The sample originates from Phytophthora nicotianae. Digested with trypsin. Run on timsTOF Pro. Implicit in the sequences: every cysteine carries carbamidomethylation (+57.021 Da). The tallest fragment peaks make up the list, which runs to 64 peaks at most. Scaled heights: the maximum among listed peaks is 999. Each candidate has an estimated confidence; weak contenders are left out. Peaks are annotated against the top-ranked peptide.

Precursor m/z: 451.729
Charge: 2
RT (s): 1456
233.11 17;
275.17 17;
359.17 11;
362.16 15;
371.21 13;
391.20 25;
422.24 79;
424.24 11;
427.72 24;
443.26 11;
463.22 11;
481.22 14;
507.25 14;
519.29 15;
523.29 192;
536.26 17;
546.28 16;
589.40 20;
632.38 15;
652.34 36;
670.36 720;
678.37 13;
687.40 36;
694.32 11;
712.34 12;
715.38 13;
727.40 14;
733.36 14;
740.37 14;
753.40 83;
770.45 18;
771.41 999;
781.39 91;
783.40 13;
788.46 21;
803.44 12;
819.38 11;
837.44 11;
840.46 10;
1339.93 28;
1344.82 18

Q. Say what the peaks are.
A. 275.17: y(3) +GAK, 422.24: y(4) +F, 523.29: y(5) +T, 670.36: y(6) +F, 771.41: y(7) +T, 481.22: b(4), 652.34: y(6)-H2O, 753.40: y(7)-H2O, 362.16: b(3)-H2O

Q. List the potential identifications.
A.
- MTFTFGAK, probability 0.99

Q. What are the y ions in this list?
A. y3, y4, y5, y6 and y7.